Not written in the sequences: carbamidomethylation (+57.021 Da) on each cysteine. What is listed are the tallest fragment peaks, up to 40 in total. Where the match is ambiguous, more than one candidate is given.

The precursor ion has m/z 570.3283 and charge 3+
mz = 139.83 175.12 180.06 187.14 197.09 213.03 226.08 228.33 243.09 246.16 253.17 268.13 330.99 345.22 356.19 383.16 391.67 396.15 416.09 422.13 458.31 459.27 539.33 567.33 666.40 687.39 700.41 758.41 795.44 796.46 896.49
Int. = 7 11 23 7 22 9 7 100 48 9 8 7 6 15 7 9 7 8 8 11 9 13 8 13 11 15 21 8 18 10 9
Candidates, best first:
1. LRPEAVETLNQLVAR	firm, 99%
Molecular formula: C74H129N23O23
Monoisotopic mass: 1707.9632 Da
Intensity explained: 32%
Protein match: Outer membrane protein class 4 (rmpM, A0AAX2J3D6)
Residues: 101-115
Taxon: Kingella kingae
Measured neutral mass: 1707.963 Da
Order not shown by the fragments: L1-A5, N10-Q11
Peaks accounted for: {"175.12": "y1", "246.16": "y2", "345.22": "y3", "458.31": "y4", "700.41": "y6", "567.33": "b5", "666.40": "b6", "795.44": "b7", "896.49": "b8", "796.46": "y7-NH3", "253.17": "b2-NH3", "539.33": "a5", "356.19": "internal LNQ"}

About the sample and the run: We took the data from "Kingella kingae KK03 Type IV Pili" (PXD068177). Organism: Kingella kingae PYKK081. Proteomic identification of proteins in purified type IV pili from wild-type Kingella kingae strain KK03, used to find the minor pilins that make up the pilus. A single pilus preparation was analysed; the rest of the study used genetics, adherence, motility and transformation assays. Experimental condition: strain: KK03; genotype: wild type; material: purified type IV pili; medium: chocolate agar. Proteins were digested with trypsin. Mass spectrometer: Orbitrap Exploris 480.